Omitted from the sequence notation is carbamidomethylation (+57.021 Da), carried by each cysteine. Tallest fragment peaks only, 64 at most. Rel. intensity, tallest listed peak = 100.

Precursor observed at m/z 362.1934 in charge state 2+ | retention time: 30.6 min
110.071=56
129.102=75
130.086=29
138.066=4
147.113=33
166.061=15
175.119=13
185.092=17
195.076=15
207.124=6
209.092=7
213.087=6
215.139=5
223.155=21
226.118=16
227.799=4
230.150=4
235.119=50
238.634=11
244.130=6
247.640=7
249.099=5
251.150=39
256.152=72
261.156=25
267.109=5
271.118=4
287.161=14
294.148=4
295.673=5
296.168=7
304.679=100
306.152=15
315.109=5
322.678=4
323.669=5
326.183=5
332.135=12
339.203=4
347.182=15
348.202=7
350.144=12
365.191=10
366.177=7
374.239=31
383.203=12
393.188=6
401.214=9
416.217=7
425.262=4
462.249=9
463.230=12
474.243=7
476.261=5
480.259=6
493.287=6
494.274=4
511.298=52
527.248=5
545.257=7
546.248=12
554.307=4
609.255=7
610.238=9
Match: HIGPGDK (good)
Modifications: none
Calculated mass: 722.3711 Da
Mass error: +1.5 ppm
Share of listed intensity explained: 28%
Cleavages seen: 4 of 6
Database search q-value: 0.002
Source protein: Glycine dehydrogenase (decarboxylating), mitochondrial (Gldc, Q91W43)
Location: 72-78
Protein's organism: Mus musculus
Precursor neutral mass: 722.372 Da
Order not fixed by the main ion series: H1-I2, P4-G5
Peak annotations:
110.071=56 (immonium H)
129.102=75 (y1-H2O)
130.086=29 (y1-NH3)
138.066=4 (?)
147.113=33 (y1)
166.061=15 (?)
175.119=13 (?)
185.092=17 (?)
195.076=15 (?)
207.124=6 (?)
209.092=7 (?)
213.087=6 (?)
215.139=5 (?)
223.155=21 (a2)
226.118=16 (?)
227.799=4 (?)
230.150=4 (?)
235.119=50 (?)
238.634=11 (?)
244.130=6 (y2-H2O)
247.640=7 (?)
249.099=5 (?)
251.150=39 (b2)
256.152=72 (?)
261.156=25 (?)
267.109=5 (?)
271.118=4 (?)
287.161=14 (?)
294.148=4 (?)
295.673=5 (?)
296.168=7 (?)
304.679=100 (?)
306.152=15 (?)
315.109=5 (?)
322.678=4 (?)
323.669=5 (?)
326.183=5 (?)
332.135=12 (?)
339.203=4 (?)
347.182=15 (?)
348.202=7 (?)
350.144=12 (?)
365.191=10 (?)
366.177=7 (?)
374.239=31 (?)
383.203=12 (?)
393.188=6 (?)
401.214=9 (?)
416.217=7 (y4)
425.262=4 (?)
462.249=9 (b5)
463.230=12 (?)
474.243=7 (?)
476.261=5 (?)
480.259=6 (?)
493.287=6 (?)
494.274=4 (?)
511.298=52 (?)
527.248=5 (?)
545.257=7 (?)
546.248=12 (?)
554.307=4 (?)
609.255=7 (?)
610.238=9 (?)

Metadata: Sampled organism(s): Mus musculus. Digest: trypsin. For these measurements the instrument was Orbitrap Exploris 480 and fragmentation was done by HCD.